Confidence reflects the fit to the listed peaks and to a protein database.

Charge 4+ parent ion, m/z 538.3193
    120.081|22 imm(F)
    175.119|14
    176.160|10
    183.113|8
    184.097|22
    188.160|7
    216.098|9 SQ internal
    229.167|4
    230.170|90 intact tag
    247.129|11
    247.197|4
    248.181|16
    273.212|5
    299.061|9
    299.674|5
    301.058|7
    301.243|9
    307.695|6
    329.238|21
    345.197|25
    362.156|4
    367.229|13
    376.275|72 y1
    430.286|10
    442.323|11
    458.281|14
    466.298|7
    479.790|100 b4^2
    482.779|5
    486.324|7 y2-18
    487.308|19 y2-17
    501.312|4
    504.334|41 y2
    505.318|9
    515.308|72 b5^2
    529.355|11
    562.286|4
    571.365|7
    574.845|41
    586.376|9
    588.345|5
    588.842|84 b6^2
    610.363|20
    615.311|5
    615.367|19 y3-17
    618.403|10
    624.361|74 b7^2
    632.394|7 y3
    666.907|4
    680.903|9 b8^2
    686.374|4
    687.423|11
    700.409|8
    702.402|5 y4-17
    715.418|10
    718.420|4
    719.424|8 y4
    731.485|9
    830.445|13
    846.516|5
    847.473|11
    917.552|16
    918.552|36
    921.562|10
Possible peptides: {"[TMT6plex]-QK[TMT6plex]QDAFALASQQK[TMT6plex]": 0.99}
Modified residues: a TMT 6/10/11-plex tag on the N-terminus, a TMT 6/10/11-plex tag on K2 and a TMT 6/10/11-plex tag on K13; Formula: C87[13C]12H163N22[15N]3O27; Error: +0.8 ppm; Backbone bonds with an ion: 9 of 12; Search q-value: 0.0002; Protein match: 3-ketoacyl-CoA thiolase B, peroxisomal (Acaa1b, Q8VCH0); Organism: Mus musculus; Neutral mass: 2149.248 Da

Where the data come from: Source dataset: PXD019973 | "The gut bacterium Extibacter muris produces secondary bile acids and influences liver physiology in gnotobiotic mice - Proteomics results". Taxonomy: Mus musculus. Conditions of this sample: material: liver. Peptides were produced with trypsin as the protease. The mass spectrometer used for acquisition was Q Exactive HF.